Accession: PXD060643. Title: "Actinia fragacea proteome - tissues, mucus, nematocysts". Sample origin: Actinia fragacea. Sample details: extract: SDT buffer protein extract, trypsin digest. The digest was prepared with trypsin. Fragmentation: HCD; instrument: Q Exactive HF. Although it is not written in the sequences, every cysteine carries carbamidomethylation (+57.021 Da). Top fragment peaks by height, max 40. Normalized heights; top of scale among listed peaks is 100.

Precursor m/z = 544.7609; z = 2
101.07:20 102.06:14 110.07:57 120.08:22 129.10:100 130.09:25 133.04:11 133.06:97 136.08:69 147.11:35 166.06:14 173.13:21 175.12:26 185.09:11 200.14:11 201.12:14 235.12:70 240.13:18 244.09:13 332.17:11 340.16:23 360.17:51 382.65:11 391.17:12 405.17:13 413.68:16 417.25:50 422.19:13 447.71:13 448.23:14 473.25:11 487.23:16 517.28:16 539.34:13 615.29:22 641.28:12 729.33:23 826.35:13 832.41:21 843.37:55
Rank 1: TTHFQNNLN 0.99
PTMs: none
Chemical formula: C46H69N15O16
Precursor mass error: +2.4 ppm
Bonds covered: 6 of 8
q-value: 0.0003
From protein: Endothelin-converting enzyme homolog isoform X1 (LOC116305239, A0A6P8IYD3)
Location: 545-553
Neutral mass: 1087.507 Da
Peptide ends: one end was not made by the enzyme
Stretches of unproven order: T1-H3
Fragment assignments: 133.06 y1, 110.07 imm(H), 843.37 b7, 340.16 b3, 729.33 b6, 120.08 imm(F), 615.29 b5, 101.07 imm(Q), 487.23 b4, 413.68 b7-NH3++, 826.35 b7-NH3, 422.19 b7++, 185.09 b2-H2O